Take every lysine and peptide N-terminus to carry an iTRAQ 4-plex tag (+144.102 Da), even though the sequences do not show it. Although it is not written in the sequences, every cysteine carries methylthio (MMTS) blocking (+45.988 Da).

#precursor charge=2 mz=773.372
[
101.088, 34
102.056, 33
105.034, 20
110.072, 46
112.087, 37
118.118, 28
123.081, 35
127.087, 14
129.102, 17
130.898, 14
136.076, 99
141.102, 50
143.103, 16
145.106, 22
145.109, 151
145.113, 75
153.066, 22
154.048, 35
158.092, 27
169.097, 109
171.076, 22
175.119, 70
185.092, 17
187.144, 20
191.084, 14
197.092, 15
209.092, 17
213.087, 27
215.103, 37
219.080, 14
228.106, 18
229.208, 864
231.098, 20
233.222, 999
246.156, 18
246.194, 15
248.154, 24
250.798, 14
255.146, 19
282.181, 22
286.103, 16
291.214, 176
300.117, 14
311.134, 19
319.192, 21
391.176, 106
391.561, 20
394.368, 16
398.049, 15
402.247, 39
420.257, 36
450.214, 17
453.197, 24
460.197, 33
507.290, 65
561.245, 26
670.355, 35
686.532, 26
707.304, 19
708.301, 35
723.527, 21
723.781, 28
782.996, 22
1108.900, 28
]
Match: MDSTEPAYSEK (near certain)
Formula: C60[13C]6H104N14[15N]2O24S; Monoisotopic mass: 1544.7272 Da; Explained intensity: 22%; Protein's organism: Mus musculus; Order not fixed by the main ion series: M1-D2, S3-E5, P6-A7
Peak labels: 102.056 E immonium; 136.076 Y immonium; 145.109 intact tag; 248.154 a1; 291.214 y1; 391.176 b2; 402.247 y2-18; 420.257 y2; 450.214 a3; 460.197 b3-18; 507.290 y3; 561.245 b4-18; 670.355 y4; 708.301 b5

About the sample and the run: Taxon: Mus musculus. Recorded for this sample: strain: 129S1 background; material: striatal synaptosomes; itraq channels: wild type and Igf2 enhancer knockout striatum pools. Digestion of the proteins employed trypsin. Instrument = Q Exactive.